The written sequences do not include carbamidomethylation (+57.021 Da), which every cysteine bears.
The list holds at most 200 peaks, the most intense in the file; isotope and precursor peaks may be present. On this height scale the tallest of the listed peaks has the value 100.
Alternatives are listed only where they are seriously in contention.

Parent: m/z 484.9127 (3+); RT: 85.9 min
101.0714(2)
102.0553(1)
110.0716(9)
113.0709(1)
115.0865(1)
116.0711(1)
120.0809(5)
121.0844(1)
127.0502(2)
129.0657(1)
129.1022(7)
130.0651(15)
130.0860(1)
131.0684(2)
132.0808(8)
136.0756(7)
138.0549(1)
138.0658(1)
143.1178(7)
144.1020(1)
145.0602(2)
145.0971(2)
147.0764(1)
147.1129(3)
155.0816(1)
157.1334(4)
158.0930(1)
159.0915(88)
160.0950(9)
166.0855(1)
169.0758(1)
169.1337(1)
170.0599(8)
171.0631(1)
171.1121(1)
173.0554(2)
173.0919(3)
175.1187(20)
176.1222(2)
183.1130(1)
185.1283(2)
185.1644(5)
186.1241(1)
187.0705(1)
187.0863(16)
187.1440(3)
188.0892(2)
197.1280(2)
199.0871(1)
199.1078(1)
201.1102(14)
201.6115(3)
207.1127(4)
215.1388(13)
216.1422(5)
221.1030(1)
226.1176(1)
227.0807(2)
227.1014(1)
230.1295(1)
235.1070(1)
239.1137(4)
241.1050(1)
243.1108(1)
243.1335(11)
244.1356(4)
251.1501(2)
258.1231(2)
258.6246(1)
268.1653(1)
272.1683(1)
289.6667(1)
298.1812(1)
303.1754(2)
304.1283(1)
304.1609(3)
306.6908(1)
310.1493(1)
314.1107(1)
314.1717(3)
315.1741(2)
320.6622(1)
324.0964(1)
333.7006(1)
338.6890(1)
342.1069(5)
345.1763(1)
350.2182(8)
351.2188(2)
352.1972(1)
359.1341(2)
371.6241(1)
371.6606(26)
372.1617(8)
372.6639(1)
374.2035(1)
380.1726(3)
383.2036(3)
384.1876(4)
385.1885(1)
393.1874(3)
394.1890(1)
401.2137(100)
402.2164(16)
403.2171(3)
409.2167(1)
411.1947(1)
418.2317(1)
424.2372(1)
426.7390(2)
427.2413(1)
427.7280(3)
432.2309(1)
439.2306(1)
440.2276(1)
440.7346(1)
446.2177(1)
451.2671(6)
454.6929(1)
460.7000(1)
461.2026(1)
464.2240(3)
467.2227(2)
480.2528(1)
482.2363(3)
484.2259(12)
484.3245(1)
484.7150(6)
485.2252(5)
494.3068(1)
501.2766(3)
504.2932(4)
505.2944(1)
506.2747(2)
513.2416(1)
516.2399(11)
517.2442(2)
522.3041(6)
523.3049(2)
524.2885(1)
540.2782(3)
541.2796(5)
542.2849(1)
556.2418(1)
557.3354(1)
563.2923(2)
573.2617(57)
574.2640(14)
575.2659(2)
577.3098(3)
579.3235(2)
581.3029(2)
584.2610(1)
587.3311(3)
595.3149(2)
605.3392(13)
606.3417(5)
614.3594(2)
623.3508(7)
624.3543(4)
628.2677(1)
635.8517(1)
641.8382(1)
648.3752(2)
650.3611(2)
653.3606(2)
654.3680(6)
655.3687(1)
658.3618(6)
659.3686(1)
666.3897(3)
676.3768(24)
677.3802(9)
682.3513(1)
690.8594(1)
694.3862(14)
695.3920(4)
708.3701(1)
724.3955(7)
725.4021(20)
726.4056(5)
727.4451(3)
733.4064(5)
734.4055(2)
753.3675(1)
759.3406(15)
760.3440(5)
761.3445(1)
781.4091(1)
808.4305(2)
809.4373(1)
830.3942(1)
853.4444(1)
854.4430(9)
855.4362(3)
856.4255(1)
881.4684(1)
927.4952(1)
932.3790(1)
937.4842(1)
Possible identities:
1. VIHTATAWGDPER - 0.99
Error: +0.4 ppm
Precursor neutral mass: 1451.716 Da
Order not shown by the fragments: V1-H3
Labelled peaks:
401.21  y3
159.09  W immonium
573.26  y5
371.66  y6-NH3++
676.38  b7-H2O
175.12  y1
402.22  y3 isotope
759.34  y6
201.11  y3++
694.39  b7
574.26  y5 isotope
605.34  b6-H2O
516.24  y4
110.07  H immonium
160.10  W immonium isotope
677.38  b7-H2O isotope
350.22  b3
372.16  y6-NH3++ isotope
623.35  b6
522.30  b5
451.27  b4
760.34  y6 isotope
185.16  a2
606.34  b6-H2O isotope
239.11  internal-HT
504.29  b5-H2O
695.39  b7 isotope
384.19  y3-NH3
624.35  b6 isotope
383.20  y3-H2O
304.16  y2
380.17  y6++
666.39  a7
403.22  y3 2nd isotope
201.61  y3++ isotope
173.09  internal-TA
173.06  internal-GD
258.12  internal-AW
145.10  internal-TA-CO
517.24  y4 isotope
359.13  internal-WGD
575.27  y5 2nd isotope
351.22  b3 isotope
176.12  y1 isotope
145.06  internal-GD-CO
303.18  b6-H2O++
251.15  internal-IH
523.30  b5 isotope
227.10  internal-PE
158.09  y1-NH3
102.06  E immonium
761.34  y6 2nd isotope
230.13  internal-AW-CO
505.29  b5-H2O isotope
372.66  y6-NH3++ 2nd isotope
345.18  internal-TATA
199.11  internal-PE-CO
440.73  b8++
155.08  internal-TA-H2O
352.20  internal-IHT
310.15  internal-HTA
494.31  a5
411.19  internal-HTAT
937.48  b9
338.69  b7-H2O++
221.10  internal-HT-H2O
385.19  y3-NH3 isotope

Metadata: The sample: organism: Synechococcus; treatment: cyanophage infection. Protease: trypsin. Peptides were fragmented with HCD and the spectra were recorded on Q Exactive.